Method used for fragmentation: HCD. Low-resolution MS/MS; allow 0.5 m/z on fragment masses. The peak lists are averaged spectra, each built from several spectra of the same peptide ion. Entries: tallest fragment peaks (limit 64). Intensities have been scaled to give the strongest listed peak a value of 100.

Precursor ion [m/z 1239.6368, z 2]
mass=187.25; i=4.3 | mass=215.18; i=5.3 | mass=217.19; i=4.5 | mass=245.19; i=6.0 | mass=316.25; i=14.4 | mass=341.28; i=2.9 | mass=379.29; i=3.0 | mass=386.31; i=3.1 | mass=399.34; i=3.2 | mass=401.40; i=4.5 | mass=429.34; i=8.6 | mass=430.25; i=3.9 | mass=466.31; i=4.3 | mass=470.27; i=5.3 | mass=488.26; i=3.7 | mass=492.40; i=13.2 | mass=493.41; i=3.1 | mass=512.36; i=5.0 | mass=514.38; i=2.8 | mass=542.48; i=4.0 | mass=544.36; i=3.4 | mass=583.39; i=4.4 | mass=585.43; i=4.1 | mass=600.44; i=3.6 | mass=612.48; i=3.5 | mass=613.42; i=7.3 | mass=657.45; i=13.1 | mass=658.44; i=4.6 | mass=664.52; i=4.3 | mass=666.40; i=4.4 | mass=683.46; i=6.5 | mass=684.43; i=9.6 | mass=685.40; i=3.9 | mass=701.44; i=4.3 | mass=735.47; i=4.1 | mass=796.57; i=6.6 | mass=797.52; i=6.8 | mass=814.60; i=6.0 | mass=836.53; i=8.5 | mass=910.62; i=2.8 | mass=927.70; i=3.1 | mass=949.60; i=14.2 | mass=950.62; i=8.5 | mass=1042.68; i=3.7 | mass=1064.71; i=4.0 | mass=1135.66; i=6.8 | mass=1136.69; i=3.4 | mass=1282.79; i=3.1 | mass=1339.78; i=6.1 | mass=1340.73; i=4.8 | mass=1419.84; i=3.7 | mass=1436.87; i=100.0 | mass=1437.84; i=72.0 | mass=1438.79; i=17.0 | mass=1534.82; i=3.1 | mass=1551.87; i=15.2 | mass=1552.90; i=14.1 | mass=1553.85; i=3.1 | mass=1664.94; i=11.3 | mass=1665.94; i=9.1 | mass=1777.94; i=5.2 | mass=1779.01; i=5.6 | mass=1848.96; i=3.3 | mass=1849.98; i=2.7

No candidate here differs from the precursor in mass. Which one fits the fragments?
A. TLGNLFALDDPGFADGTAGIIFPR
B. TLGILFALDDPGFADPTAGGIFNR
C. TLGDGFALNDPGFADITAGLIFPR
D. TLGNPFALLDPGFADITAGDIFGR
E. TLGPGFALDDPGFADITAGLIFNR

Answer: D

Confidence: very strong
Matched peaks:
- y3 +FGR, 379.29
- y4 +I, 492.40
- y6 +GD, 664.52
- y7 +A, 735.47
- y8 +T, 836.53
- y9 +I, 949.60
- y10 +D, 1064.71
- y11 +A, 1135.66
- y12 +F, 1282.79
- y13 +G, 1339.78
- y14 +P, 1436.87
- y15 +D, 1551.87
- y16 +L, 1664.94
- y17 +L, 1777.94
- y18 +A, 1848.96
- b4, 386.31
- b7 +PFA, 701.44
- b8 +L, 814.60
- b9 +L, 927.70
- b10 +D, 1042.68
- y14-NH3, 1419.84
- y15-NH3, 1534.82
- b5-NH3, 466.31
- b6-H2O, 612.48
- b6-NH3, 613.42
- b7-H2O, 683.46
- b7-NH3, 684.43
- b8-H2O, 796.57
- b8-NH3, 797.52
- b9-NH3, 910.62
- a2, 187.25
- y4 iso1, 493.41
- b7-NH3 iso1, 685.40
- y9 iso1, 950.62
- y11 iso1, 1136.69
- y13 iso1, 1340.73
- y14 iso1, 1437.84
- y15 iso1, 1552.90
- y16 iso1, 1665.94
- y17 iso1, 1779.01
- y18 iso1, 1849.98